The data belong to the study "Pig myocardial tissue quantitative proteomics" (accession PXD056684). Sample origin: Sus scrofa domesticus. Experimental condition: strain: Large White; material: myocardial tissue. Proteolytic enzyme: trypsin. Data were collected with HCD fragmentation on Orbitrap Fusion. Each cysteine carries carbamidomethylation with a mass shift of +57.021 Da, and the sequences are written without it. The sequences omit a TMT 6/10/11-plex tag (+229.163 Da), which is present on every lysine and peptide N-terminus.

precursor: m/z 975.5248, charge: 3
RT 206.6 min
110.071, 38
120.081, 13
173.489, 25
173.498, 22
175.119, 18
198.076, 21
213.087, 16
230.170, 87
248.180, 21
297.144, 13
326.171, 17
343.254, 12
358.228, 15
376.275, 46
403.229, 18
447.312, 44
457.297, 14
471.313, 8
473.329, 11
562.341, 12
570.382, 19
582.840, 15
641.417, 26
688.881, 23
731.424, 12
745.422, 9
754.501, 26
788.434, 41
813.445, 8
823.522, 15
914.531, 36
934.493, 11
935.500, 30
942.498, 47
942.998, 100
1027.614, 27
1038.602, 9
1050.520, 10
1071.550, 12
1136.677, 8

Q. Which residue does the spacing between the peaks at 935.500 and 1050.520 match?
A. They sit 115.020 apart, and that matches aspartate (D) (residue mass 115.027).

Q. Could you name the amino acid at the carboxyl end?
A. It is lysine (K).

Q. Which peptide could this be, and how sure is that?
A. QVLALCIHPDLLNSADFPEDAK (0.99)

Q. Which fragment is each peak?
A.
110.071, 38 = immonium H
120.081, 13 = immonium F
173.489, 25 = none
173.498, 22 = none
175.119, 18 = none
198.076, 21 = none
213.087, 16 = int(PD)
230.170, 87 = whole tag
248.180, 21 = none
297.144, 13 = none
326.171, 17 = int(PDL)
343.254, 12 = none
358.228, 15 = b1
376.275, 46 = y1
403.229, 18 = none
447.312, 44 = y2
457.297, 14 = b2
471.313, 8 = none
473.329, 11 = none
562.341, 12 = y3
570.382, 19 = b3
582.840, 15 = b8++
641.417, 26 = b4
688.881, 23 = b10++
731.424, 12 = none
745.422, 9 = b11++
754.501, 26 = b5
788.434, 41 = y5
813.445, 8 = none
823.522, 15 = none
914.531, 36 = b6
934.493, 11 = none
935.500, 30 = y6
942.498, 47 = none
942.998, 100 = none
1027.614, 27 = b7
1038.602, 9 = none
1050.520, 10 = y7
1071.550, 12 = none
1136.677, 8 = none

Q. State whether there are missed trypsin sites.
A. The peptide contains none.

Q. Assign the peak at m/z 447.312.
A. The peak at m/z 447.312 belongs to y2, i.e. the last 2 residues (AK), charge 1+.

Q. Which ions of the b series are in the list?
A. b1, b2, b3, b4, b5, b6, b7, b8, b10 and b11.